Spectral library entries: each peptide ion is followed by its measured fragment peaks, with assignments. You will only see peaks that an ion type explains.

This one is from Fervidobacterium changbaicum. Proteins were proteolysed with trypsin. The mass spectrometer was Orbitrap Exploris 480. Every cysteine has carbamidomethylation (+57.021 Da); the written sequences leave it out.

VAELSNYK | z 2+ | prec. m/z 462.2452
{129.102, 100} (y1-H2O)
{130.086, 25} (y1-NH3)
{136.076, 66} (imm Y)
{143.118, 49} (a2)
{147.113, 51} (y1)
{171.113, 47} (b2)
{511.253, 13} (y4)
{624.336, 13} (y5)
{824.409, 20} (y7)
Confidence in the match: 98%

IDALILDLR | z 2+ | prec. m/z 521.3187
{175.120, 44} (y1)
{201.123, 67} (a2)
{229.118, 78} (b2)
{288.203, 100} (y2)
{300.157, 50} (b3)
{516.314, 25} (y4)
{629.394, 69} (y5)
{742.484, 31} (y6)
{813.515, 97} (y7)
{928.551, 68} (y8)
Confidence in the match: 99%

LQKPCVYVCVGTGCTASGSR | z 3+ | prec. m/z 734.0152
{133.043, 34} (imm C(cam))
{136.076, 40} (imm Y)
{175.118, 14} (y1)
{232.111, 22} (internal CV-CO)
{242.149, 22} (b2)
{258.090, 8} (internal PC)
{260.106, 12} (internal CV)
{319.172, 8} (y3)
{357.159, 17} (internal PCV)
{406.206, 12} (y4)
{468.698, 8} (y10-NH3(2+))
{477.242, 18} (y5)
{520.221, 14} (internal PCVY)
{578.290, 32} (y6)
{619.289, 9} (internal PCVYV)
{726.396, 14} (b6)
{738.321, 17} (y7)
{795.339, 61} (y8)
{889.458, 14} (b7)
{896.388, 25} (y9)
{935.396, 26} (y10-H2O)
{953.407, 100} (y10)
{988.531, 16} (b8)
{1034.470, 8} (y11-H2O)
{1052.477, 26} (y11)
{1148.552, 10} (b9)
{1212.512, 20} (y12)
Confidence in the match: 99%

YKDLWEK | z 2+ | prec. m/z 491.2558
{129.102, 100} (y1-H2O)
{130.086, 9} (y1-NH3)
{136.075, 46} (imm Y)
{147.113, 11} (y1)
{159.092, 8} (imm W)
{258.145, 5} (y2-H2O)
{276.156, 7} (y2)
{401.212, 2} (y6-NH3(2+))
{409.727, 2} (y6(2+))
{415.194, 2} (internal DLW)
{462.235, 5} (y3)
{575.317, 4} (y4)
{690.344, 14} (y5)
{818.440, 9} (y6)
Confidence in the match: 99%

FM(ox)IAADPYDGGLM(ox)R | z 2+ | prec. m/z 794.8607
{120.081, 32} (imm F)
{136.076, 10} (imm Y)
{175.119, 13} (y1)
{231.113, 9} (b2-CH4SO)
{295.111, 100} (b2)
{344.198, 5} (b3-CH4SO)
{380.201, 5} (a3)
{408.194, 25} (b3)
{415.234, 4} (b4-CH4SO)
{479.233, 9} (b4)
{485.285, 17} (y5-CH4SO)
{549.279, 15} (y5)
{664.311, 7} (y6)
{763.368, 5} (y7-CH4SO)
{860.424, 71} (y8-CH4SO)
{924.424, 66} (y8)
{975.459, 20} (y9-CH4SO)
{1039.444, 17} (y9)
{1046.492, 22} (y10-CH4SO)
{1110.489, 22} (y10)
{1117.523, 21} (y11-CH4SO)
{1181.521, 18} (y11)
{1294.613, 13} (y12)
Confidence in the match: 99%